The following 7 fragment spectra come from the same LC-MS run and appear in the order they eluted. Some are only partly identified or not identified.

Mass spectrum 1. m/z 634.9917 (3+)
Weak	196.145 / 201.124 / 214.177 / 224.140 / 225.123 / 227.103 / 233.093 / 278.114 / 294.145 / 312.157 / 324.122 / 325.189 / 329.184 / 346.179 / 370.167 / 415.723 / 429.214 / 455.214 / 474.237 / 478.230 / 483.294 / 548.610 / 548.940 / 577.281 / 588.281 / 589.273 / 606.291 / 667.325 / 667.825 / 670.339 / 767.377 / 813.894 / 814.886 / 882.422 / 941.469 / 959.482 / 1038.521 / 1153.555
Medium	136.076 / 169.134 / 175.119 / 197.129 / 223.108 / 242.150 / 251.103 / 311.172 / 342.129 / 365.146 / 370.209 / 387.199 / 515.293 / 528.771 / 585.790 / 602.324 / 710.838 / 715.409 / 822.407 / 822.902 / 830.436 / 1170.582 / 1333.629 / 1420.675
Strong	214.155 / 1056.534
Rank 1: [Carbamidomethyl]-AIQISYNPEDLSKPDR
How sure: 65%
Ion assignments:
Imm-Y: 136.08
y1: 175.12
int(IS): 201.12
a2: 214.16
int(SY-CO): 223.11
b2-H2O: 224.14
int(PE): 227.10
int(SY-H2O): 233.09
b2: 242.15
int(SY): 251.10
int(YN): 278.11
int(QIS-H2O): 311.17
int(PED-H2O): 324.12
int(QIS): 329.18
int(PED): 342.13
int(SYN): 365.15
y3-NH3: 370.17
b3: 370.21
y3: 387.20
y7^2: 415.72
int(PEDL): 455.21
int(ISYN): 478.23
b4: 483.29
y4: 515.29
y9^2: 528.77
y10-NH3^2: 577.28
y10^2: 585.79
y5: 602.32
y11^2: 667.33
y11^2 13C: 667.83
int(PEDLSK): 670.34
y12^2: 710.84
y6: 715.41
y13^2: 767.38
y14-H2O^2: 822.41
y14-NH3^2: 822.90
y7: 830.44
y8-H2O: 941.47
y8: 959.48
y9-H2O: 1038.52
y9: 1056.53
y10-NH3: 1153.56
y10: 1170.58
y11: 1333.63
y12: 1420.68

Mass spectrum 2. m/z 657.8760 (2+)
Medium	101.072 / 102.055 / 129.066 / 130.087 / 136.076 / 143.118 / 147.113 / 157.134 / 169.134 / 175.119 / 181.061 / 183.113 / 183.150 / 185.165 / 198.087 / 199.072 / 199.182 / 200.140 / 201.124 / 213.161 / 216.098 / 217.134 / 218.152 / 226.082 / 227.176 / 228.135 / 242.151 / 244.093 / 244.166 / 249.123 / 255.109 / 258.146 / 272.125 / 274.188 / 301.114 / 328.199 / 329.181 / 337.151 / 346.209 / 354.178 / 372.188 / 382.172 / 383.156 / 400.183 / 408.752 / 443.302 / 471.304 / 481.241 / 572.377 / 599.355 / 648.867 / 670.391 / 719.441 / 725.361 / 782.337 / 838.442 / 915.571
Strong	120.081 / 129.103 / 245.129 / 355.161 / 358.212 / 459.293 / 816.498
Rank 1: QS[Formyl]GVVPFILQAK
How sure: 60%
Competing matches: [Formyl]-QSGVVPFILQAK [10%]
Ion assignments for the first candidate:
a1: 101.07
Imm-F: 120.08
y1-H2O: 129.10
y1-NH3: 130.09
y1: 147.11
int(IL-CO): 199.18
y2-H2O: 200.14
y2-NH3: 201.12
a2: 216.10
int(PF-CO): 217.13
y2: 218.15
b2-H2O: 226.08
int(IL): 227.18
int(LQ): 242.15
b2: 244.09
int(PF): 245.13
int(S[Formyl]GV): 272.13
b3: 301.11
y3-H2O: 328.20
y3-NH3: 329.18
y3: 346.21
int(PFI): 358.21
a4: 372.19
b4-H2O: 382.17
b4-NH3: 383.16
b4: 400.18
y7^2: 408.75
y4: 459.29
b5-H2O: 481.24
y5: 572.38
int(PFILQ): 599.36
precursor-H2O^2: 648.87
int(PFILQA): 670.39
y6: 719.44
b7-H2O: 725.36
y7: 816.50
b8-H2O: 838.44
y8: 915.57

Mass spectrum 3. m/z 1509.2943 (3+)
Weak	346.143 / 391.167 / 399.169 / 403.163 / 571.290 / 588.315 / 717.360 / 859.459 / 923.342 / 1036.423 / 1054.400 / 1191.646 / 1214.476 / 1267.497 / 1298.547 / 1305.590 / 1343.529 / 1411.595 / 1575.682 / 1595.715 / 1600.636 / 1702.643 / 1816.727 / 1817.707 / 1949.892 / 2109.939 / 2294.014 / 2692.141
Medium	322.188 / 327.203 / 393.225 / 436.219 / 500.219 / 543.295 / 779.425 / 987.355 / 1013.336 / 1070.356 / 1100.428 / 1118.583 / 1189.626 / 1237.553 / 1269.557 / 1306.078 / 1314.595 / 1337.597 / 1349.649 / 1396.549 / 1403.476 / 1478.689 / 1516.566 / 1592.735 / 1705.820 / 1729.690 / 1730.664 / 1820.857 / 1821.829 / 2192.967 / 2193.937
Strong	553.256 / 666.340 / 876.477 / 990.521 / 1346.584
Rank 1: none found

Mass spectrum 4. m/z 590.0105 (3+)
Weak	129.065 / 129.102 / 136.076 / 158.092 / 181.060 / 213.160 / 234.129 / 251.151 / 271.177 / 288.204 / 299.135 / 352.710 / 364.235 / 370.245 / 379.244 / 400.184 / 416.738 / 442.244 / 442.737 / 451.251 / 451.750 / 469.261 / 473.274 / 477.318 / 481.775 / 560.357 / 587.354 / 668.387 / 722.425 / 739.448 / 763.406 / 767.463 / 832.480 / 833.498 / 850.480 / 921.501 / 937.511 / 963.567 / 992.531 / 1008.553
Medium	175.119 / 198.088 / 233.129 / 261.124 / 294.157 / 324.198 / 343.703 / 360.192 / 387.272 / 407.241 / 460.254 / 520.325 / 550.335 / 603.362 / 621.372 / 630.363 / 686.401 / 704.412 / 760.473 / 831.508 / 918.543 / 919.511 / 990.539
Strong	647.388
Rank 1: [Carbamyl]-IHLITTQSAIPYVLR
How sure: 85%
PTMs: carbamylation on the N-terminus
Precursor error: +3.0 ppm
Ion assignments:
a1: 129.10
Imm-Y: 136.08
y1-NH3: 158.09
y1: 175.12
int(VL): 213.16
int(PY-CO): 233.13
int(HL): 251.15
int(PY): 261.12
y2-NH3: 271.18
y2: 288.20
b2: 294.16
y5^2: 324.20
b6-H2O^2: 352.71
int(PYV): 360.19
int(HLI): 364.24
y3-NH3: 370.25
a3: 379.24
y3: 387.27
b3: 407.24
b7-H2O^2: 416.74
b8-H2O^2: 460.25
b8^2: 469.26
int(IPYV): 473.27
b4: 520.33
y4: 550.34
b5-H2O: 603.36
b5: 621.37
y5-NH3: 630.36
y5: 647.39
b6-H2O: 704.41
b6: 722.43
y6: 760.47
y7: 831.51
b7: 850.48
y8: 918.54
b8: 937.51
b9-H2O: 990.54
b9: 1008.55

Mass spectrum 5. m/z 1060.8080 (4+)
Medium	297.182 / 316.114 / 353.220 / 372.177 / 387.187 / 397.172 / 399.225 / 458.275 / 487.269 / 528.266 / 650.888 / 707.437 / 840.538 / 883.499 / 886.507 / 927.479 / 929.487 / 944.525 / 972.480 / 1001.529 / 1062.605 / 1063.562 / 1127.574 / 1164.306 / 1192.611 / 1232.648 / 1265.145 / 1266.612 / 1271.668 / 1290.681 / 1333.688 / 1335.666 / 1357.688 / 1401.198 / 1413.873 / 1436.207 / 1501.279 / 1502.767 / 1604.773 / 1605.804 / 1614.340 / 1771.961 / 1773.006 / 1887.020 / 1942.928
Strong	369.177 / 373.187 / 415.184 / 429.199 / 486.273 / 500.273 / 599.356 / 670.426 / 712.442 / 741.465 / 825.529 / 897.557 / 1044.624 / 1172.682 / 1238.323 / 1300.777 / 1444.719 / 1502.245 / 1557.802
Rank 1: IEEGVPQFLILISSGKSD[Dehydrated]DEVDDSAAELKQFGVAPLTIAR
How sure: 35%
Competing matches: IEEGVPQFLILISSGKSDD[Dehydrated]EVDDSAAELKQFGVAPLTIAR [35%]; IEEGVPQFLILISSGKSDDEVD[Dehydrated]DSAAELKQFGVAPLTIAR [5%]; IEEGVPQFLILISSGKSDDE[Dehydrated]VDDSAAELKQFGVAPLTIAR [5%]
Ion assignments for the first candidate:
int(EEG): 316.11
b3: 372.18
int(PQF): 373.19
int(EEGV): 415.18
b4: 429.20
int(PQFL): 486.27
a5: 500.27
b5: 528.27
int(PQFLI): 599.36
y12^2: 650.89
y6: 670.43
y13^2: 707.44
int(PQFLIL): 712.44
y7: 741.47
y8: 840.54
y17^2: 886.51
y9: 897.56
y19^2: 1001.53
y10: 1044.62
y11: 1172.68
y35^3: 1238.32
y24^2: 1265.15
y12: 1300.78
y26^2: 1357.69
y27^2: 1401.20
y13: 1413.87
y28-NH3^2: 1436.21
y28^2: 1444.72
y29^2: 1501.28
y30^2: 1557.80
y31^2: 1614.34
y18: 1887.02

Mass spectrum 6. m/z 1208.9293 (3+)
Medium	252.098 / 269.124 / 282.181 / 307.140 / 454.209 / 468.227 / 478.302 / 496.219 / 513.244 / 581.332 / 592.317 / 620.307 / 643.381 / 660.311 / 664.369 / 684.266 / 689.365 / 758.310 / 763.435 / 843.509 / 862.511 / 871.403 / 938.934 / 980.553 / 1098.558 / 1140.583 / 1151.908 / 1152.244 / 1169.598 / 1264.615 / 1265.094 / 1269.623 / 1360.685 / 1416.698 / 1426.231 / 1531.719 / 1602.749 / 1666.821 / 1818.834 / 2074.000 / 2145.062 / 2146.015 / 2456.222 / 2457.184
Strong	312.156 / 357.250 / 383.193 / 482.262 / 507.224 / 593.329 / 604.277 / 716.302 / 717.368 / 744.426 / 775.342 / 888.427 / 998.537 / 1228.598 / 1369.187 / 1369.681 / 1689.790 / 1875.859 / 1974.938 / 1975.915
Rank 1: [Carbamidomethyl]-NPPFFDIPLAPVDAVVGESADFEC[Carbamidomethyl]HVTGTQPIK
How sure: 40%
Ion assignments:
b2-NH3: 252.10
b2: 269.12
int(PLA): 282.18
int(PVD): 312.16
y3: 357.25
int(APVD): 383.19
int(PLAPV): 478.30
y9-NH3^2: 482.26
b4-NH3: 496.22
int(PFFD): 507.22
b4: 513.24
int(PVDAVV): 581.33
int(PLAPVD): 593.33
int(PPFFD): 604.28
int(PFFDI): 620.31
y6: 643.38
b5: 660.31
y7: 744.43
b6-NH3: 758.31
b6: 775.34
y8: 843.51
b7-NH3: 871.40
b7: 888.43
y9: 980.55
b9: 1098.56
y10: 1140.58
y32^3: 1151.91
y32^3 13C: 1152.24
b10: 1169.60
y23^2: 1228.60
y11: 1269.62
y26-NH3^2: 1360.69
y26^2: 1369.19
y26^2 13C: 1369.68
y12: 1416.70
y13: 1531.72
y14: 1602.75
y15: 1689.79
y16: 1818.83
y17: 1875.86
y18: 1974.94
y19: 2074.00
y20: 2145.06
y23: 2456.22

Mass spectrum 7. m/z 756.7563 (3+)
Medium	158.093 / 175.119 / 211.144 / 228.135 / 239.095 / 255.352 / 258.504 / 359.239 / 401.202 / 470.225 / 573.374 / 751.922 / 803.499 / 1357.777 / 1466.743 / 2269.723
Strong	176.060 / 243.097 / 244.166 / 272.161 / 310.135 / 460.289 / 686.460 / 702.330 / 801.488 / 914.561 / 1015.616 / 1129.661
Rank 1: [Carbamidomethyl]-TLESVDPLGGLNTIDILTAIR
How sure: 65%
Ion assignments:
y1-NH3: 158.09
y1: 175.12
int(PL): 211.14
int(LN): 228.14
a2: 244.17
b2: 272.16
y3: 359.24
b3: 401.20
y4: 460.29
b4-H2O: 470.23
y5: 573.37
y6: 686.46
b6: 702.33
y7: 801.49
y8: 914.56
y9: 1015.62
y10: 1129.66

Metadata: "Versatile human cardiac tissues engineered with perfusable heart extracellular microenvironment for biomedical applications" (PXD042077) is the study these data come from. The sample under study is from Sus scrofa domesticus. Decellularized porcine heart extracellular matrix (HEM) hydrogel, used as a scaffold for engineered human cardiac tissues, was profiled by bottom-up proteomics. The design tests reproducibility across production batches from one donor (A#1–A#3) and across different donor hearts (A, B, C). Sample conditions: material: decellularized heart extracellular matrix hydrogel. Proteins were digested with trypsin. Spectra were recorded on Q Exactive HF using HCD fragmentation.